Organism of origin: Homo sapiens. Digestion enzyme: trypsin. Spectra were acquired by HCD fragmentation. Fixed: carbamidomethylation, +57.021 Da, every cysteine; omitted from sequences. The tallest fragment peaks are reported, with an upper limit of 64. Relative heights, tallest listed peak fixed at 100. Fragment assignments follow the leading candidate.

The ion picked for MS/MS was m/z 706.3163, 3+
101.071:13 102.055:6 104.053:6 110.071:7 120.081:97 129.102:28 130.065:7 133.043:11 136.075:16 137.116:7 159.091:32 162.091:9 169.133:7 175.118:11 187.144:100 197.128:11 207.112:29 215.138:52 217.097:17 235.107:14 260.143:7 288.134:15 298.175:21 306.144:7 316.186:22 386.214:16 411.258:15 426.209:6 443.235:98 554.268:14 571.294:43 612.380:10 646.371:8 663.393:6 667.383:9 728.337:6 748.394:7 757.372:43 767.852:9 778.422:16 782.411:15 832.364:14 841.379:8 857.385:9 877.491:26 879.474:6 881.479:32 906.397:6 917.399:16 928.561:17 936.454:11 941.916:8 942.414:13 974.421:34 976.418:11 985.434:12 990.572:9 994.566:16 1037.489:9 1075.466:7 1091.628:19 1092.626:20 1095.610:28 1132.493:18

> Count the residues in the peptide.
18 residues long.

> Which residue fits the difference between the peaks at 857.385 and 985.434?
The gap amounts to 128.049; the matching residue is glutamine (Q) at residue mass 128.059.

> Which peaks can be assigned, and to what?
m/z 175.118: y(1)+ +R
m/z 386.214: y(3)+ +PN
m/z 443.235: y(4)+ +G
m/z 571.294: y(5)+ +Q
m/z 757.372: y(6)+ +W
m/z 917.399: y(7)+ +C
m/z 974.421: y(8)+ +G
m/z 1075.466: y(9)+ +T
m/z 1132.493: y(10)+ +G
m/z 906.397: y(15)++
m/z 941.916: y(16)++ +A
m/z 235.107: b(2)+ +FS
m/z 306.144: b(3)+ +A
m/z 728.337: b(6)+ +MKY
m/z 857.385: b(7)+ +E
m/z 985.434: b(8)+ +Q
m/z 426.209: y(4)-NH3+
m/z 554.268: y(5)-NH3+
m/z 832.364: y(14)-NH3++
m/z 976.418: y(17)-H2O++
m/z 217.097: b(2)-H2O+
m/z 288.134: b(3)-H2O+
m/z 207.112: a(2)+
m/z 260.143: int MK
m/z 101.071: Imm-Q
m/z 102.055: Imm-E
m/z 104.053: Imm-M
m/z 120.081: Imm-F
m/z 133.043: Imm-C(cam)
m/z 136.075: Imm-Y
m/z 159.091: Imm-W
m/z 942.414: y(16)++ isotope

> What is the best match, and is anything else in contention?
FSAMKYEQGTGCWQGPNR 99%

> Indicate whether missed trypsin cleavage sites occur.
Cleavage was missed after K5, for a total of 1.

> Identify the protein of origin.
Glucosidase 2 subunit beta (PRKCSH, P14314), residues 460 to 477.